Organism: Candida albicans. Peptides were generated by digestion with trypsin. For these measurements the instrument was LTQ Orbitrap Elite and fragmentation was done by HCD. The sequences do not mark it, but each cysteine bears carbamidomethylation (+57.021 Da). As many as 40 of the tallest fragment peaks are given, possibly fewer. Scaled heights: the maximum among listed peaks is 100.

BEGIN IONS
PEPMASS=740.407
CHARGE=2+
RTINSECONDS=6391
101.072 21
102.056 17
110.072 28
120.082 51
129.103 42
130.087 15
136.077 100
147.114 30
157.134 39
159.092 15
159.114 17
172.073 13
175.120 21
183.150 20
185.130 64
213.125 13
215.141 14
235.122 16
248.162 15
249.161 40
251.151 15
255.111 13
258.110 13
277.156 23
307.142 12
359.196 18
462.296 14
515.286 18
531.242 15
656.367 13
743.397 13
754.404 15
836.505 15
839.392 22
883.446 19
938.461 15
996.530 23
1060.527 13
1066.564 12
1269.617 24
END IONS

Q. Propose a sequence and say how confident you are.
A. LAEGLLEYETLTK (prob. 99%)

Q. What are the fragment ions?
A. imm Y 136.077, b2 185.130, y1-H2O 129.103, a2 157.134, y1 147.114, y8 996.530, y7 883.446, imm E 102.056, y2 248.162, y6 754.404, y1-NH3 130.087, y4 462.296, internal AEG 258.110